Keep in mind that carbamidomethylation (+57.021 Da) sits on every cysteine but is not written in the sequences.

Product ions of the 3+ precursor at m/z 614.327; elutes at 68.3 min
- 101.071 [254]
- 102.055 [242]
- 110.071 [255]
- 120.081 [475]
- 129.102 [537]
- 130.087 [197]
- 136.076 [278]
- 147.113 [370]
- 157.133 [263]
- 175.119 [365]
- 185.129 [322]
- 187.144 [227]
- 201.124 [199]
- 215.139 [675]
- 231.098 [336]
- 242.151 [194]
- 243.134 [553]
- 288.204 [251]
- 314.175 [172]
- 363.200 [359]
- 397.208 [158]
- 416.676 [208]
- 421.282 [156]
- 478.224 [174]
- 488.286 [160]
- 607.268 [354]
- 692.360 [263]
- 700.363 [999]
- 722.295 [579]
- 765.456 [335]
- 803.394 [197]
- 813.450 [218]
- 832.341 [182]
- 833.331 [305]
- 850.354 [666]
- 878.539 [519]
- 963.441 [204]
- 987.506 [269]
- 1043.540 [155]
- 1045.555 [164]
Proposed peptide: LTDKPPLLIQDEDSTR
Confidence in the match: 0.99
Alternatives: none found
Molecular formula: C79H133N21O29
Theoretical neutral mass: 1839.9578 Da
Matched intensity: 49%
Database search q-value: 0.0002
Identified fragments:
215.139  b2
850.354  y7
722.295  y6
878.539  b8
175.119  y1
363.200  y3
607.268  y5
765.456  b7
833.331  y7-NH3
692.360  y12 2+
101.071  Q immonium
102.055  E immonium
187.144  a2
416.676  y7-H2O 2+
963.441  y8
242.151  int. IQ
832.341  y7-H2O
478.224  y4
421.282  int. PPLL

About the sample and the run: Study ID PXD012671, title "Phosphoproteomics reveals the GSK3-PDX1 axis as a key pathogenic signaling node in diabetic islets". The study's record names Homo sapiens and Mus musculus. Recorded for this sample: material: pancreatic islets. Digestion enzyme: trypsin. For these measurements the instrument was Q Exactive and fragmentation was done by HCD.